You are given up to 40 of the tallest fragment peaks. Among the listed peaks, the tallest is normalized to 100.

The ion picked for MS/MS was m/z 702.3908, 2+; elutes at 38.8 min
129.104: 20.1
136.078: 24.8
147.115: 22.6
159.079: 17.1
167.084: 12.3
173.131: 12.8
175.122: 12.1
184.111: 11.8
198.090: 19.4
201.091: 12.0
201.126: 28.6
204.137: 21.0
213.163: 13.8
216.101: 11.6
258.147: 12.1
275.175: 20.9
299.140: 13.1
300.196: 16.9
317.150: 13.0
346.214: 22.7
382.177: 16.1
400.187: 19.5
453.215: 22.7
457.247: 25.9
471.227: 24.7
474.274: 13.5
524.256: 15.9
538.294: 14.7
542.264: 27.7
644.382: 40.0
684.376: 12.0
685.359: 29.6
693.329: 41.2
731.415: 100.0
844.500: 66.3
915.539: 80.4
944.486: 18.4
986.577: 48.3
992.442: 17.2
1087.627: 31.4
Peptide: GTGTTAAISGLQAAGK
Confidence: almost certain, 99%
Modified residues: none; Error: +18.1 ppm; Explained intensity: 71%; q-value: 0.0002; Order not shown by the fragments: G1-T2, G10-L11
Fragment matches: {"y1-H2O": 129.10, "y1": 147.12, "b2": 159.08, "internal IS-CO": 173.13, "b3-H2O": 198.09, "internal IS": 201.13, "y2": 204.14, "b3": 216.10, "y3-NH3": 258.15, "y3": 275.18, "b4-H2O": 299.14, "b4": 317.15, "y4": 346.21, "b5-H2O": 400.19, "y5-NH3": 457.25, "b6-H2O": 471.23, "y5": 474.27, "b7-H2O": 542.26, "y7": 644.38, "y8": 731.42, "y9": 844.50, "y10": 915.54, "y11": 986.58, "y12": 1087.63}

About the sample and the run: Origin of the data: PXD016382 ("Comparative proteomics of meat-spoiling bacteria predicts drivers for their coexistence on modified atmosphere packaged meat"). Sample conditions: material: bacterial cells; medium: meat simulation medium; time: exponential growth phase. Digestion of the proteins employed trypsin. For these measurements the instrument was Q Exactive HF-X and fragmentation was done by HCD.